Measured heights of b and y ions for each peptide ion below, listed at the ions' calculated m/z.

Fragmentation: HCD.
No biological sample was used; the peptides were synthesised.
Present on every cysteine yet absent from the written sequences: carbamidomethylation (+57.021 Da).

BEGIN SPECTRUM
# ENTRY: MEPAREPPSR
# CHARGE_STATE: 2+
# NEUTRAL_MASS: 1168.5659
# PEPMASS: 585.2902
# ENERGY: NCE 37
175.12	11 "y1"
261.09	6 "b2"
455.25	35 "y8++"
456.26	24 "y4"
585.28	100 "b5"
714.32	6 "b6"
END SPECTRUM

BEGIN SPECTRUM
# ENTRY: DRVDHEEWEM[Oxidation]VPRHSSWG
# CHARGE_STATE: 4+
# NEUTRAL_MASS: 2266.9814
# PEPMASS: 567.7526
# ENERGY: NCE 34
262.12	44 "y2"
272.14	7 "b2"
312.15	81 "b5++"
349.15	2 "y3"
371.20	9 "b3"
376.67	81 "b6++"
399.50	2 "b9+++"
413.70	3 "y7++"
441.19	100 "b7++"
448.52	2 "b10+++"
463.24	3 "y8++"
486.23	67 "b4"
534.23	42 "b8++"
549.24	7 "y13+++"
565.92	11 "b13+++"
573.24	3 "y5"
598.75	57 "b9++"
611.61	21 "b14+++"
623.29	42 "b5"
640.62	20 "b15+++"
669.63	16 "b16+++"
672.27	27 "b10++"
694.31	3 "y11++"
752.33	13 "b6"
826.40	19 "y7"
848.38	9 "b13++"
881.37	20 "b7"
916.91	3 "b14++"
1067.45	3 "b8"
END SPECTRUM

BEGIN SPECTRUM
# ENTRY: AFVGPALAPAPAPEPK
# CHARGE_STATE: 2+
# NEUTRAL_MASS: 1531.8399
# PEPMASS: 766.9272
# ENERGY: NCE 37
147.11	16 "y1"
219.11	54 "b2"
244.17	68 "y2"
318.18	6 "b3"
375.20	3 "b4"
403.72	3 "y8++"
470.26	64 "y4"
541.30	8 "y5"
543.29	4 "b6"
638.35	89 "y6"
709.39	14 "y7"
806.44	100 "y8"
877.48	45 "y9"
990.56	13 "y10"
1158.65	11 "y12"
1215.67	15 "y13"
END SPECTRUM

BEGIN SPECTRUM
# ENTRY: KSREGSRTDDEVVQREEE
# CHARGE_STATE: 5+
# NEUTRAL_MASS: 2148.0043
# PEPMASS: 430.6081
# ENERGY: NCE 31
148.06	16 "y1"
216.13	1 "b2"
277.10	1 "y2"
339.84	1 "b9+++"
345.66	1 "y5++"
372.24	1 "b3"
378.18	11 "b10+++"
421.20	23 "b11+++"
454.22	2 "b12+++"
509.26	5 "b9++"
529.93	1 "b14+++"
550.25	1 "y14+++"
562.25	8 "y4"
566.77	40 "b10++"
581.96	1 "b15+++"
624.98	1 "b16+++"
631.29	100 "b11++"
680.83	13 "b12++"
690.31	16 "y5"
730.36	1 "b13++"
789.37	2 "y6"
END SPECTRUM

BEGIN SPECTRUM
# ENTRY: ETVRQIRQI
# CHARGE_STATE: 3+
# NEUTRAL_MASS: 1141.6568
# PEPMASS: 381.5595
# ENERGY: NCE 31
132.10	13 "y1"
260.16	5 "y2"
407.26	100 "y6++"
416.26	95 "y3"
442.26	26 "b7++"
456.79	76 "y7++"
506.29	7 "b8++"
507.31	49 "y8++"
529.35	32 "y4"
657.40	30 "y5"
END SPECTRUM

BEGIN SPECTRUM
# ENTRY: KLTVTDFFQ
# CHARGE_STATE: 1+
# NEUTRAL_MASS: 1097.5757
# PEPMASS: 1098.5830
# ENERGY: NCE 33
147.08	29 "y1"
242.19	28 "b2"
294.14	50 "y2"
343.23	39 "b3"
441.21	9 "y3"
442.30	53 "b4"
543.35	35 "b5"
556.24	2 "y4"
657.29	11 "y5"
658.38	100 "b6"
756.36	5 "y6"
805.45	74 "b7"
857.40	4 "y7"
952.51	56 "b8"
END SPECTRUM

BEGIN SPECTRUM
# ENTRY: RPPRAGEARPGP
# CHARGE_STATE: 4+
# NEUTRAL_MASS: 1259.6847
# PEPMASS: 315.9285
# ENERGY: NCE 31
116.07	53 "y1"
127.58	12 "b2++"
173.09	100 "y2"
254.16	100 "b2"
270.14	13 "y3"
318.19	15 "b6++"
331.19	54 "b9+++"
336.52	6 "y10+++"
351.21	7 "b3"
363.54	29 "b10+++"
368.87	4 "y11+++"
382.55	33 "b11+++"
382.71	40 "b7++"
418.23	44 "b8++"
426.25	5 "y4"
455.75	98 "y9++"
497.28	6 "y5"
504.27	68 "y10++"
544.81	11 "b10++"
552.80	4 "y11++"
835.45	3 "b8"
END SPECTRUM

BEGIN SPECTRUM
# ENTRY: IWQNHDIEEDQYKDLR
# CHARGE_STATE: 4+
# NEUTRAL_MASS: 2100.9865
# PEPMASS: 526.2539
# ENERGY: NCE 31
175.12	9 "y1"
266.17	2 "y4++"
288.20	100 "y2"
300.17	9 "b2"
347.70	4 "y5++"
397.68	3 "b6++"
403.23	20 "y3"
411.73	5 "y6++"
469.24	8 "y7++"
520.91	7 "y12+++"
531.32	14 "y4"
533.76	6 "y8++"
558.93	6 "y13+++"
598.28	6 "y9++"
601.61	9 "y14+++"
605.60	1 "b14+++"
654.83	8 "y10++"
663.64	51 "y15+++"
694.39	14 "y5"
712.34	11 "y11++"
780.87	11 "y12++"
794.36	5 "b6"
822.45	5 "y6"
837.89	12 "y13++"
901.92	1 "y14++"
907.90	1 "b14++"
937.47	5 "y7"
1066.52	3 "y8"
1195.56	2 "y9"
1308.64	1 "y10"
1423.67	1 "y11"
END SPECTRUM

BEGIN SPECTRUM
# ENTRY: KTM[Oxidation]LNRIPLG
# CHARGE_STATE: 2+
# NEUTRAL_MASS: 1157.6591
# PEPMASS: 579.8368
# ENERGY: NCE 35
189.12	12 "y2"
230.15	16 "b2"
286.18	100 "y3"
377.19	4 "b3"
380.71	33 "b6++"
399.26	5 "y4"
437.25	15 "b7++"
465.27	1 "y8++"
485.78	21 "b8++"
490.27	3 "b4"
515.79	1 "y9++"
542.32	19 "b9++"
555.36	9 "y5"
669.40	26 "y6"
760.41	12 "b6"
782.49	35 "y7"
873.50	16 "b7"
929.52	24 "y8"
1030.57	35 "y9"
END SPECTRUM

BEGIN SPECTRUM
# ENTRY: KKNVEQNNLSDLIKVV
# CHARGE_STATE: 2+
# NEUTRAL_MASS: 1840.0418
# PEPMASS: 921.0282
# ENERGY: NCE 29
118.09	1 "y1"
217.15	4 "y2"
257.20	10 "b2"
345.25	54 "y3"
371.24	5 "b3"
458.33	6 "y4"
470.31	11 "b4"
534.79	5 "b9++"
571.42	4 "y5"
578.31	2 "b10++"
599.35	12 "b5"
635.82	42 "b11++"
686.44	3 "y6"
692.36	56 "b12++"
727.41	7 "b6"
735.91	2 "y13++"
748.91	42 "b13++"
773.48	3 "y7"
812.95	36 "b14++"
841.45	5 "b7"
856.98	7 "y15++"
862.49	100 "b15++"
955.50	5 "b8"
1068.58	7 "b9"
1114.65	3 "y10"
1155.61	3 "b10"
1242.71	2 "y11"
1270.64	11 "b11"
1371.75	3 "y12"
1383.72	11 "b12"
1496.81	11 "b13"
END SPECTRUM

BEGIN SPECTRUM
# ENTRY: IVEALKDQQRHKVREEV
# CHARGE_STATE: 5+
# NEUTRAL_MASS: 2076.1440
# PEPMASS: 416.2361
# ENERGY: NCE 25
118.09	2 "y1"
213.16	3 "b2"
342.20	1 "b3"
380.22	3 "y6++"
413.24	1 "b4"
436.91	5 "y10+++"
440.25	1 "b11+++"
448.75	1 "y7++"
449.26	1 "b8++"
475.25	3 "y11+++"
482.94	1 "b12+++"
515.97	1 "b13+++"
517.95	11 "y12+++"
526.80	1 "y8++"
532.27	2 "y4"
555.64	15 "y13+++"
579.32	100 "y14+++"
590.83	1 "y9++"
622.34	78 "y15+++"
631.34	12 "y5"
654.86	4 "y10++"
655.36	2 "y16+++"
712.37	6 "y11++"
759.44	1 "y6"
776.42	5 "y12++"
832.96	1 "y13++"
896.49	1 "y7"
END SPECTRUM